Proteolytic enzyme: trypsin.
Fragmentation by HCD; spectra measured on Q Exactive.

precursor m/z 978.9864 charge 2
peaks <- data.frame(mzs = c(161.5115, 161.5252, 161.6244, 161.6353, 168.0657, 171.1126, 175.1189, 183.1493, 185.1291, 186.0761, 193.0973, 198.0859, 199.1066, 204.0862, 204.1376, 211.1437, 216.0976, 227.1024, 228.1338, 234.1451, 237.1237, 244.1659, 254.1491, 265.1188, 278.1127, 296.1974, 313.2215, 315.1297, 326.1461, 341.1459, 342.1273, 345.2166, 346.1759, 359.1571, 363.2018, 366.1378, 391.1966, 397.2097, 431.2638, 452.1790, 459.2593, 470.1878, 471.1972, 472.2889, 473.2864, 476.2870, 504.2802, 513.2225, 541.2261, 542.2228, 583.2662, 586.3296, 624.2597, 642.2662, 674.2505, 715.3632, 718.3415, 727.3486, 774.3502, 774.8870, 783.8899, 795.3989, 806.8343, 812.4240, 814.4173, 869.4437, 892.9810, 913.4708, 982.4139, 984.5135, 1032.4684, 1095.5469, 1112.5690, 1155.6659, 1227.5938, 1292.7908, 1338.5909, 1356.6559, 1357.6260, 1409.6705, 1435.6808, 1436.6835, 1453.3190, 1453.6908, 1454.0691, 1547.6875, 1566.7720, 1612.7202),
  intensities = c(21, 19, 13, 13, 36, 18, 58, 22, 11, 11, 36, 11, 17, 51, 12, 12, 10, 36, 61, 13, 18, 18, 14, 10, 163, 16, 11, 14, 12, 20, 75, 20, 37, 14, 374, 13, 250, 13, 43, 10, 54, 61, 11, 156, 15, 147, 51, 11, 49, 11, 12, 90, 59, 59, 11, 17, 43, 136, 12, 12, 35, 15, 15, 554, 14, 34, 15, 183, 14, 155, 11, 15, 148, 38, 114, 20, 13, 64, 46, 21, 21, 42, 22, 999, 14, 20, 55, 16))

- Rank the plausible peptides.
  LGGYLPEDQATPENPTVR
P(correct): 0.99
Close rivals: nothing close

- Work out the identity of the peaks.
  b2 171.1126 | y1 175.1189 | internal LP-CO 183.1493 | internal TP 199.1066 | internal LP 211.1437 | internal PE 227.1024 | b3 228.1338 | internal GGY 278.1127 | internal DQA 315.1297 | internal PEN 341.1459 | internal PED 342.1273 | a4 363.2018 | b4 391.1966 | internal PEDQ 470.1878 | y4 472.2889 | a5 476.2870 | b5 504.2802 | internal PEDQA 541.2261 | y5 586.3296 | y13-H2O++ 718.3415 | y13++ 727.3486 | y14-H2O++ 774.8870 | y14++ 783.8899 | y7-NH3 795.3989 | y7 812.4240 | y8 913.4708 | y9 984.5135 | y10-NH3 1095.5469 | y10 1112.5690 | y11 1227.5938 | y13-H2O 1435.6808 | y13 1453.6908 | y14 1566.7720

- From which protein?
  DnaJ heat shock protein family (Hsp40) member C13 (Dnajc13, A0A8I6AFJ7), residues 1597 to 1614.

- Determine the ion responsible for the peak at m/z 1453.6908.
  The peak at m/z 1453.6908 is y13: the last 13 residues (PEDQATPENPTVR), charge 1+.

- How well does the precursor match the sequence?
  -0.3 ppm, based on a calculated m/z of 978.9867.